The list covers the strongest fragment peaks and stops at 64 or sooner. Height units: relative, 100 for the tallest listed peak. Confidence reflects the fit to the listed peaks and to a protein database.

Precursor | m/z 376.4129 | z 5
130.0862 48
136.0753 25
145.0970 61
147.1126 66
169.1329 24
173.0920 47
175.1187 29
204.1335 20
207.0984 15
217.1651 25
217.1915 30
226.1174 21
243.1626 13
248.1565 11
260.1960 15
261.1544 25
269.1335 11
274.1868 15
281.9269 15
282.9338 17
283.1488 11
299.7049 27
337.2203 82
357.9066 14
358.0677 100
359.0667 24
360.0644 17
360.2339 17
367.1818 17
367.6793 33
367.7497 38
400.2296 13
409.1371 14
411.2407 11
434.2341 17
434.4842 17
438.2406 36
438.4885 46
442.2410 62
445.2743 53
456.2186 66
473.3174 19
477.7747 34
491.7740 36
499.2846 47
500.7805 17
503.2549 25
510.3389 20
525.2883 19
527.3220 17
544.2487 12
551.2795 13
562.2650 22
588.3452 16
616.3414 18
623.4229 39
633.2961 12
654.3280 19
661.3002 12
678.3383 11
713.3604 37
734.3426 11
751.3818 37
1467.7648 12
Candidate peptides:
1. KPVKPQSSFKPENHVR (confidence 90%)
Elemental formula: C84H136N26O23
Precursor mass error: +0.5 ppm
Share of listed intensity explained: 13%
Bond coverage: 7 of 15
Source protein: Protein PRRC2C (Prrc2c, Q3TLH4)
Order not shown by the fragments: K1-K4, P5-K10
Interpreted peaks:
m/z 175.12: y1
m/z 274.19: y2
m/z 367.68: y6-NH3²⁺
m/z 411.24: y3
m/z 491.77: b9-NH3²⁺
m/z 525.29: y4
m/z 654.33: y5
m/z 713.36: y12²⁺
m/z 751.38: y6

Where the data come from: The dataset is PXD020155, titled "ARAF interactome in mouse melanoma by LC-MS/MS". Biological source: Mus musculus. The sample: strain: NRAS-mutated mouse melanoma cells; material: cultured melanoma cells; medium: HAM F-12 with 10% fetal bovine serum; extract: anti-ARAF immunoprecipitation, on-bead tryptic digest. The proteins underwent trypsin digestion. Data were collected with HCD fragmentation on Q Exactive HF-X.